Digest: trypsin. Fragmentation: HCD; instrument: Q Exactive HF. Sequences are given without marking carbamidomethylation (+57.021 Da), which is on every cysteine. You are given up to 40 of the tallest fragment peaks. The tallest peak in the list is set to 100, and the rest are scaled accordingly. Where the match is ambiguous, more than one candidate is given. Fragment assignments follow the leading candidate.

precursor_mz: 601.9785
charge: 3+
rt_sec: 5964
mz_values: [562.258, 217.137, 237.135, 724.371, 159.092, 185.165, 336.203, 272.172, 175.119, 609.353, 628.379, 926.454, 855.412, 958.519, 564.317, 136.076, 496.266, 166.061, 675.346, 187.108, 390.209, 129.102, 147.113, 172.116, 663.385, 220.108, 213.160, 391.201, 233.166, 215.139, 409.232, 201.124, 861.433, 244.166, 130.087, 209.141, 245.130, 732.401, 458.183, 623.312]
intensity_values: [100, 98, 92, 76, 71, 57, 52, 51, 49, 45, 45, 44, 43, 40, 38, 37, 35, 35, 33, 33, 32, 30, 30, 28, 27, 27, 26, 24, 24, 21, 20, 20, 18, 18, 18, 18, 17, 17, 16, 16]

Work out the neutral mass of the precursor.
Using (m/z − 1.00728) × 3, the mass is 1802.914 Da.

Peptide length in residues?
Residues: 16.

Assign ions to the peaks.
mz,ion
175.119,y1 +R
272.172,y2 +P
409.232,y3 +H
496.266,y4 +S
609.353,y5 +L
724.371,y6 +D
855.412,y7 +M
926.454,y8 +A
237.135,b2 +VH
336.203,b3 +V
564.317,b5 +ID
663.385,b6 +V
732.401,b7-H2O
209.141,a2
185.165,internal VI-CO
187.108,internal VS
201.124,internal LS
213.160,internal VI

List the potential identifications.
1) VHVIDVSQAMDLSHPR (99%)

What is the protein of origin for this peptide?
Serine/threonine-protein kinase RIO3 (riok-3, P34649, Caenorhabditis elegans), residues 402 to 417.

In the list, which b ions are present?
b2, b3, b5 and b6.

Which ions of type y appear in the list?
y1, y2, y3, y4, y5, y6, y7 and y8.

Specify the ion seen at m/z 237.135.
The identity of the m/z 237.135 peak is b2: the first 2 residues (VH), charge 1+.